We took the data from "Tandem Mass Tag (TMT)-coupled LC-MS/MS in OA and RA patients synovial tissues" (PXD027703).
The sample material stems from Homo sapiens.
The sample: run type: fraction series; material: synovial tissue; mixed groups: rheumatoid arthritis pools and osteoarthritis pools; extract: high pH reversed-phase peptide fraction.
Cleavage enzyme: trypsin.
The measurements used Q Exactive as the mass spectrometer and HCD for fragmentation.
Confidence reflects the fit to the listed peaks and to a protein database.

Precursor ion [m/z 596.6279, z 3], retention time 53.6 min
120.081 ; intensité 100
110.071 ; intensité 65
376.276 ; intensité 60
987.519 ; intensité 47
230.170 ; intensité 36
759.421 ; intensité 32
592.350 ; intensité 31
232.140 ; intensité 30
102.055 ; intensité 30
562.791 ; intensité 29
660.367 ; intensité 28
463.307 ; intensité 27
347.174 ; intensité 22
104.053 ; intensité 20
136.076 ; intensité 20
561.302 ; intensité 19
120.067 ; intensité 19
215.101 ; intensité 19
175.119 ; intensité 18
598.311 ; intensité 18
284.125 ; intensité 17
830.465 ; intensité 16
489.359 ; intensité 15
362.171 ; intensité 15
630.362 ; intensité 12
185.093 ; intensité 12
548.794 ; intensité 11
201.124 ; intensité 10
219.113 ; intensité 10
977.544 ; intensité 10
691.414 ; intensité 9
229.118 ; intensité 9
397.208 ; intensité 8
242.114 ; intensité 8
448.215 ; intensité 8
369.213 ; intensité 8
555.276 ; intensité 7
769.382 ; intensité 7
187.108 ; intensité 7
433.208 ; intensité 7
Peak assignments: 120.067 (y1), 630.362 (b4), 759.421 (b5), 987.519 (b7), 562.791 (b8++), 598.311 (b9++), 769.382 (b12++), 102.055 (y1-H2O), 104.053 (M immonium), 110.071 (H immonium), 230.170 (cleaved tag)
Proposed sequence: (tmt)-AISEELDHALNDMT 0.99
Chemical formula: C72[13C]4H123N18[15N]O28S | Theoretical neutral mass: 1786.8610 Da | Precursor error: +0.5 ppm | Cleavages seen: 7 of 13 | Cleavage: one end was not made by the enzyme | Order not fixed by the main ion series: A1-E4, L6-D7, L10-D12